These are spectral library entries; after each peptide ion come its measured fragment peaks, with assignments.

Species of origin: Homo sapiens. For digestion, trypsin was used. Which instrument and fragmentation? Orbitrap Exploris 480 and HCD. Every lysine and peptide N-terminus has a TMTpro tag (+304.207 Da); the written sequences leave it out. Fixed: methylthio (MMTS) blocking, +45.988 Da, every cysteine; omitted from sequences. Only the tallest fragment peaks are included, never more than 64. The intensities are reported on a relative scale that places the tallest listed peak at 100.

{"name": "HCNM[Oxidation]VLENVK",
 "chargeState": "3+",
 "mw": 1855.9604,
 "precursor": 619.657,
 "peak_list": {"1084.682": 5,"1083.683": 4,"1082.683": 4,"1081.681": 4,"1080.684": 3,"1077.668": 4,"906.563": [6, "y5"],"852.352": [3, "b4"],"793.473": [6, "y4"],"776.450": [3, "y4-17"],"775.465": [3, "y4-18"],"705.314": [12, "b3"],"675.401": 4,"664.432": [12, "y3"],"591.380": 4,"591.269": [6, "b2"],"550.388": [10, "y2"],"548.373": 8,"506.334": 5,"505.331": 5,"476.213": [5, "b5^2"],"462.214": 10,"453.702": 4,"451.320": [40, "y1"],"442.274": [25, "b1"],"434.257": 3,"430.216": 9,"426.678": [69, "b4^2"],"426.177": 5,"421.702": 10,"418.299": 4,"417.673": [4, "b4-18^2"],"414.279": [7, "a1"],"394.679": 24,"392.247": 5,"388.288": 8,"380.682": 5,"376.253": 4,"354.158": 4,"353.160": [100, "b3^2"],"352.659": 5,"339.163": 18,"330.650": 4,"323.225": 5,"313.173": 8,"305.215": [23, "cleaved tag"],"296.139": [13, "b2^2"],"264.048": [3, "int. CN"],"246.157": 8,"244.093": [3, "int. EN"],"233.181": 8,"232.177": 6,"230.170": 20,"226.082": [3, "int. EN-18"],"221.640": [11, "b1^2"],"219.116": 3,"215.139": 3,"207.643": 4,"186.124": 3,"175.119": 6,"136.076": 5,"122.009": 8,"120.081": 4,"110.071": [14, "H immonium"]}}
Confidence in the match: 0.99

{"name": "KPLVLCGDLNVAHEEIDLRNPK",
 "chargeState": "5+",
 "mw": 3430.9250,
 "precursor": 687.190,
 "peak_list": {"3393.659": 13,"3180.769": 15,"3115.433": 14,"2468.984": 27,"2397.128": 12,"2388.209": 16,"2323.501": 12,"2035.879": 16,"1470.774": 12,"898.483": 20,"895.944": 17,"892.454": 12,"855.498": 24,"854.494": [18, "b10^2"],"839.427": 13,"813.449": [23, "y11^2"],"797.473": [13, "b9^2"],"777.932": [37, "y10^2"],"777.486": 13,"775.481": 13,"740.929": [94, "b8^2"],"737.519": [16, "b1"],"736.147": 14,"735.426": 23,"709.403": [30, "y9^2"],"645.384": [12, "y3-17"],"624.263": 12,"610.396": 12,"581.396": 21,"580.407": [50, "b5^2"],"574.388": 21,"548.373": [28, "y2"],"523.865": [44, "b4^2"],"517.369": 14,"499.215": 30,"474.330": [36, "b3^2"],"466.305": [68, "y5^2"],"451.320": [28, "y1"],"433.273": 16,"418.299": 14,"404.282": 23,"397.196": 12,"388.288": 23,"384.189": 14,"369.263": [37, "b1^2"],"355.724": 12,"323.225": 31,"322.053": [16, "int. CGD"],"305.215": [42, "cleaved tag"],"293.590": 11,"267.110": [15, "int. HE"],"233.180": 18,"230.171": 43,"228.135": [15, "int. LN"],"226.666": 20,"211.144": [20, "int. PL"],"183.150": [18, "int. PL-28"],"175.119": 17,"159.572": 12,"159.092": 22,"136.076": 66,"120.081": 48,"112.051": 25,"110.071": [100, "H immonium"]}}
Confidence in the match: 0.99

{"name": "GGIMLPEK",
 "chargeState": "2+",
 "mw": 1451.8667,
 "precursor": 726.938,
 "peak_list": {"1299.741": 3,"1297.757": 7,"1296.746": 6,"1295.755": 5,"1292.737": 13,"1291.732": 5,"1148.657": 2,"1002.562": [5, "b7"],"921.540": [9, "y5"],"790.499": [16, "y4"],"776.466": [48, "b5"],"775.459": 3,"748.470": [15, "a5"],"709.420": 5,"708.429": 3,"677.415": [92, "y3"],"676.414": 5,"663.382": [100, "b4"],"662.375": 5,"659.402": [2, "y3-18"],"635.386": [14, "a4"],"588.333": 3,"580.361": [8, "y2"],"562.349": [2, "y2-18"],"560.370": 2,"532.341": [53, "b3"],"531.336": 3,"523.294": 4,"522.294": 4,"520.288": 4,"517.277": 8,"516.276": 3,"504.347": [28, "a3"],"503.342": 2,"451.320": [38, "y1"],"448.249": 2,"447.286": 4,"445.241": 3,"433.271": 3,"419.257": [30, "b2"],"392.245": 3,"388.288": 8,"376.252": 6,"373.207": 3,"372.203": 3,"362.236": [13, "b1"],"359.027": 2,"355.069": 2,"348.256": 2,"305.215": [24, "cleaved tag"],"302.152": [2, "int. GIM"],"233.181": 14,"232.177": 9,"230.170": 28,"227.102": [3, "int. PE"],"211.144": [2, "int. LP"],"187.108": 2,"179.170": 4,"178.166": 3,"173.150": 4,"159.092": 3,"136.076": 4,"120.081": 2,"110.071": 4}}
Confidence in the match: 0.99

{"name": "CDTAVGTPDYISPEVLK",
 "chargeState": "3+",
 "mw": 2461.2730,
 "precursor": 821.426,
 "peak_list": {"2468.944": 26,"2398.060": 12,"2386.582": 13,"1749.106": 14,"1210.546": [18, "b9"],"998.462": [27, "b7"],"976.603": [22, "y6"],"897.412": [32, "b6"],"889.568": [50, "y5"],"840.395": [51, "b5"],"812.394": [17, "a5"],"792.511": [14, "y4"],"777.913": 11,"741.323": [76, "b4"],"700.752": 12,"670.284": [12, "b3"],"663.472": [23, "y3"],"617.267": 11,"617.227": 12,"593.356": 11,"564.404": [70, "y2"],"489.335": 23,"487.400": 12,"451.321": [100, "y1"],"421.598": 12,"416.073": 12,"409.173": 12,"406.262": 32,"388.288": 20,"376.151": [30, "int. PDY"],"353.146": 22,"326.172": [13, "int. PEV"],"323.226": 15,"320.225": 11,"314.135": [39, "int. TPD"],"311.045": 10,"305.215": [35, "cleaved tag"],"265.064": 13,"230.171": 38,"227.103": [44, "int. PE"],"226.671": 14,"226.663": 23,"213.087": [69, "int. PD"],"199.108": [17, "int. TP"],"192.456": 11,"185.092": [32, "int. SP"],"136.076": [46, "Y immonium"],"120.081": 22,"112.677": 12,"110.071": 29}}
Confidence in the match: 0.99

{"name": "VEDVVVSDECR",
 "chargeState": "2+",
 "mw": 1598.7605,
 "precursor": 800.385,
 "peak_list": {"1445.654": 47,"1443.645": 45,"1442.643": 33,"1439.632": 54,"1438.635": 26,"1427.626": 16,"1425.623": 13,"1421.609": 16,"1196.492": [17, "y10"],"1098.597": 10,"1067.452": [11, "y9"],"952.422": [68, "y8"],"855.463": 17,"853.354": [12, "y7"],"846.488": [27, "b5"],"806.458": 24,"782.454": 13,"754.286": [13, "y6"],"747.420": [42, "b4"],"726.422": 11,"707.392": 13,"648.352": [54, "b3"],"606.342": 15,"598.365": 33,"549.301": 28,"499.295": 16,"484.778": 21,"453.159": [95, "y3"],"451.320": 14,"443.213": [10, "int. EDVV"],"442.273": 23,"435.148": [9, "y3-18"],"428.236": 100,"426.236": 10,"418.299": 22,"414.239": 12,"408.224": 14,"404.283": [31, "b1"],"390.304": 11,"376.289": [20, "a1"],"375.168": 13,"363.715": 34,"344.146": [12, "int. EDV"],"325.188": 11,"324.116": [63, "y2"],"307.090": [15, "y2-17"],"305.215": [51, "cleaved tag"],"299.685": 11,"285.688": 10,"260.161": 13,"245.077": 12,"243.134": 16,"233.181": 13,"233.128": 11,"230.170": 29,"215.140": 21,"197.129": 14,"175.119": [62, "y1"],"158.093": [17, "y1-17"],"147.077": 41,"136.076": 32,"116.071": 10,"112.087": [14, "R-17 immonium"],"110.072": 14}}
Confidence in the match: 0.99